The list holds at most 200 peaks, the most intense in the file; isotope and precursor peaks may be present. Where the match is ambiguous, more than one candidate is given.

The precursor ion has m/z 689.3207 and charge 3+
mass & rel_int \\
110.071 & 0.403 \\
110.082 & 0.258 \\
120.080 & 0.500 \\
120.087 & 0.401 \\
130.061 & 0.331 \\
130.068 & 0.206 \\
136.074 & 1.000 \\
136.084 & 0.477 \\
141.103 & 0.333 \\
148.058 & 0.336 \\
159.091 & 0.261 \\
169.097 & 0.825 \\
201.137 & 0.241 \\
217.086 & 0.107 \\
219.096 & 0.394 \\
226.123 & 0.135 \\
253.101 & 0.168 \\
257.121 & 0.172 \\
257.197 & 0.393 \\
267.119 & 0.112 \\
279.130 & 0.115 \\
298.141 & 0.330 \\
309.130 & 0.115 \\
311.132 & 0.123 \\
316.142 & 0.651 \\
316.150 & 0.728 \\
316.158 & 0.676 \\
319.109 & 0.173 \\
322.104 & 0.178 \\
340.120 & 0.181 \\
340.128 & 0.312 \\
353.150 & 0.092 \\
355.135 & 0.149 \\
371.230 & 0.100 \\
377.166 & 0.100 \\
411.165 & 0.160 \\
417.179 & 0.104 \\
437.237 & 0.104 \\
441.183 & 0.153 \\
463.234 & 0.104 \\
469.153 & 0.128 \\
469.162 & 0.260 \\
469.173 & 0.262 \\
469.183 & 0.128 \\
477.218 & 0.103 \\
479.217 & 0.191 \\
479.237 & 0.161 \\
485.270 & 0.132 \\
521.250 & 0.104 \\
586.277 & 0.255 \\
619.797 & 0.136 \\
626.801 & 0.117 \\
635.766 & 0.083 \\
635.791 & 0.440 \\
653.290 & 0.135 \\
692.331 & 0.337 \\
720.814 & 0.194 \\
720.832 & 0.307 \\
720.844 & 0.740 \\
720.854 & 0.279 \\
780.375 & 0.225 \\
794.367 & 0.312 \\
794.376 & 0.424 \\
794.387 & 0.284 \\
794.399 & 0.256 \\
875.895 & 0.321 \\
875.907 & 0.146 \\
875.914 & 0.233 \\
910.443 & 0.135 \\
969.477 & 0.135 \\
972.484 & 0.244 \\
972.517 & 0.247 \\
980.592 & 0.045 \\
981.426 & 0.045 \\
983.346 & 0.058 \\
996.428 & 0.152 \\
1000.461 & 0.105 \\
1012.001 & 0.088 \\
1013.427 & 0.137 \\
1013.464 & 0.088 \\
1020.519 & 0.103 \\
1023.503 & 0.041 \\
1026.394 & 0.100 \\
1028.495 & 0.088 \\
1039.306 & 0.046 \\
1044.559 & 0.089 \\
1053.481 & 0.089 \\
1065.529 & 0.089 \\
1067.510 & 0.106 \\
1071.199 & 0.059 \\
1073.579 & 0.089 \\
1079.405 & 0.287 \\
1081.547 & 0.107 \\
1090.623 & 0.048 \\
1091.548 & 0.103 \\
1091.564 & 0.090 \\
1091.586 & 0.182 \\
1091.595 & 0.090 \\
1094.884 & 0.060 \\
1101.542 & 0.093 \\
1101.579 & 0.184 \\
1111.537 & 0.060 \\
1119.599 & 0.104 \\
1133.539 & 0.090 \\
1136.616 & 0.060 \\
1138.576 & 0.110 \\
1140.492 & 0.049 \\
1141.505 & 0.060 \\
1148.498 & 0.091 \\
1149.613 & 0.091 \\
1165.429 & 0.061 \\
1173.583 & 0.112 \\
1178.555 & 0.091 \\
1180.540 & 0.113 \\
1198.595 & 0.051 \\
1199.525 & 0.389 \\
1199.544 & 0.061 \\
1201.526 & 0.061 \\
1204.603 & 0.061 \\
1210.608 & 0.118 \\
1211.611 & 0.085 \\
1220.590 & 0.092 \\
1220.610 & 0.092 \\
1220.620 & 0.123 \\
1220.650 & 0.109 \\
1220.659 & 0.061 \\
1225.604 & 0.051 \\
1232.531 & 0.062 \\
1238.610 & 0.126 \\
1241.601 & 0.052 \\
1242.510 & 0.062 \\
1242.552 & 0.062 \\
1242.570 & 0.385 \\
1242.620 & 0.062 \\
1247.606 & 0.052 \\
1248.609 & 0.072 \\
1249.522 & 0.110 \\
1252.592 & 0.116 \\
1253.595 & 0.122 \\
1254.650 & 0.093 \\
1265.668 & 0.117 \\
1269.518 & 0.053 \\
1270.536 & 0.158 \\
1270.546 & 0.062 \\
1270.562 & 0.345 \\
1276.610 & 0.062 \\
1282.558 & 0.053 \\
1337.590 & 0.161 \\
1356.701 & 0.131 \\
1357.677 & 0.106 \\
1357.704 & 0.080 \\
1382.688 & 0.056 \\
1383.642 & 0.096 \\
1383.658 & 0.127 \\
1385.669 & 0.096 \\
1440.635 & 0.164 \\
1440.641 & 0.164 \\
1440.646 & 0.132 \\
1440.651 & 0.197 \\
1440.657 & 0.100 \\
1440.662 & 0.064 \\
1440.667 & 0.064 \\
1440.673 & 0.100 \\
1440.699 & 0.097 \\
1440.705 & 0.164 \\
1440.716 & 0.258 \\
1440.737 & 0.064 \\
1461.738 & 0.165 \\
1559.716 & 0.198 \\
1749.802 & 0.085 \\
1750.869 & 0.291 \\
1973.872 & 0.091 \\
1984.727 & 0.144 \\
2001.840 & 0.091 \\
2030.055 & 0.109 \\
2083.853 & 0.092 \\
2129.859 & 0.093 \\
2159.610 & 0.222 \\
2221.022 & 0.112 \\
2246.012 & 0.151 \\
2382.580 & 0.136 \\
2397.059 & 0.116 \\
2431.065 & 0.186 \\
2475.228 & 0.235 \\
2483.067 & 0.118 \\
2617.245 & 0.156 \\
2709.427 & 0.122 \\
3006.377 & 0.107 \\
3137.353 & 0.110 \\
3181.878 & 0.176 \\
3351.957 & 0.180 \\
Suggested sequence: SDHEATLRCWALGFYPAE
Confidence in the match: 99%
Mods: none | Chemical formula: C93H132N24O28S | Monoisotopic mass: 2064.9364 Da | Error: +1.9 ppm | Explained intensity: 29% | Backbone bonds with an ion: 12 of 17 | Precursor neutral mass: 2064.940 Da
Identified fragments: imm. H (110.071) | imm. F (120.080) | imm. Y (136.074) | y1 (148.058) | imm. W (159.091) | y2 (219.096) | y3-H2O (298.141) | y3 (316.150) | b3 (340.128) | b4 (469.173) | y4 (479.217) | int FYPA (479.237) | b11-H2O²⁺ (626.801) | b11²⁺ (635.791) | b12²⁺ (692.331) | b13²⁺ (720.844) | b14²⁺ (794.376) | b15²⁺ (875.907) | b8 (910.443) | y17-NH3²⁺ (981.426) | b9-NH3 (996.428) | b9 (1013.427) | y9 (1053.481) | b10 (1199.525) | a11 (1242.570) | b11-H2O (1252.592) | b11-H2O iso1 (1253.595) | b11 (1270.562) | b12 (1383.658) | b13 (1440.651)

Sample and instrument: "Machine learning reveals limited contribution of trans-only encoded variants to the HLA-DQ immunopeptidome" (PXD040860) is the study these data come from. The sample derives from Homo sapiens. Recorded for this sample: run type: fraction series; strain: IHW09004; material: HLA-homozygous B lymphoblastoid cells; medium: RPMI with 15% fetal bovine serum and sodium pyruvate; extract: HLA-DQ-bound peptides (SPVL3 antibody affinity eluate); fraction: RP-HPLC fraction 25. The spectra come from peptides that were not subjected to protease digestion. The instrument used was TripleTOF 5600.